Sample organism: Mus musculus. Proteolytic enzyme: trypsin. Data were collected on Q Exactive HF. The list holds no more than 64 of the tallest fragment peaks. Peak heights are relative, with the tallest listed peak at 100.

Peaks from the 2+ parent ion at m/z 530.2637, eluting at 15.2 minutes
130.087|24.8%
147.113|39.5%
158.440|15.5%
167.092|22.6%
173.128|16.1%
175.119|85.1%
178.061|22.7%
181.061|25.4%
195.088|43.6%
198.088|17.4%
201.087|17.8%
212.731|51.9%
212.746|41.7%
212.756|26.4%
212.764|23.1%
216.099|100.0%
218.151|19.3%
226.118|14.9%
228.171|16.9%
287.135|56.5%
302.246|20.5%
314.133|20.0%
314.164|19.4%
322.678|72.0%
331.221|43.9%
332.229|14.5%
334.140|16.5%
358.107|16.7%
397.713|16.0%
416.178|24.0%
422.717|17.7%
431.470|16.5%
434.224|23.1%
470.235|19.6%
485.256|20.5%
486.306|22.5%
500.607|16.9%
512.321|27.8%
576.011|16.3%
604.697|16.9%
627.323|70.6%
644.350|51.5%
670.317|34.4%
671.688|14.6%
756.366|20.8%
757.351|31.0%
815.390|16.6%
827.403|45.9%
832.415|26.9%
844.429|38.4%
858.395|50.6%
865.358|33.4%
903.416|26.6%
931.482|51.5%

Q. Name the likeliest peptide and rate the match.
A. SQAEPSERR
Reliability: 99%

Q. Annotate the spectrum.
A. 175.12 (y1); 198.09 (b2-H2O); 201.09 (internal AE); 216.10 (b2); 287.14 (b3); 314.13 (internal EPS); 314.16 (y5-NH3(2+)); 322.68 (y5(2+)); 331.22 (y2); 416.18 (b4); 422.72 (y7(2+)); 470.24 (internal PSER); 627.32 (y5-NH3); 644.35 (y5); 756.37 (y6-NH3); 827.40 (y7-NH3); 844.43 (y7)

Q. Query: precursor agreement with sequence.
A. +2.2 ppm, based on a calculated m/z of 530.2625.

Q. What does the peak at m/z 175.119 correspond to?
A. You are looking at y1 at m/z 175.119, which corresponds to the last residue (R), charge 1+.

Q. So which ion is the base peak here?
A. Assignment for m/z 216.099: b2, i.e. the first 2 residues (SQ), charge 1+.

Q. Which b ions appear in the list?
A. b2, b3 and b4.